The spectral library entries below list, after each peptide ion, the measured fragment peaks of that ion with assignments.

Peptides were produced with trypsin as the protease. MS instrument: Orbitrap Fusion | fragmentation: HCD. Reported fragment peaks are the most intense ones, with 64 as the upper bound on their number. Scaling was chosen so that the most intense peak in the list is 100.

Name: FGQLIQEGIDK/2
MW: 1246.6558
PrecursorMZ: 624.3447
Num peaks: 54
110.072 10
116.071 7
117.585 7
120.082 100 F immonium
129.067 15
129.103 67 y1-H2O
130.088 14 y1-NH3
131.084 8
133.087 16
136.077 32
143.119 15
147.114 25 y1
148.128 13
148.137 10
148.159 18
148.168 16
159.093 9
165.609 7
169.136 8
173.431 18
175.121 18
186.089 12
187.110 11
199.182 11
201.125 16
205.100 11 b2
212.105 10
219.152 12
222.126 9
233.169 18
242.153 16
258.147 10
262.143 18 y2
333.160 36 b3
365.427 9
401.225 9
432.251 23 y4
446.244 17 b4
513.295 16 y9-H2O++
561.298 17 y5
562.290 10
630.661 11
672.326 18 y6-NH3
673.338 11
689.356 30 y6
716.371 21
717.362 14
735.414 16
746.367 11
802.435 52 y7
915.529 18 y8
916.523 24
988.526 16
1007.543 21
Confidence: 0.99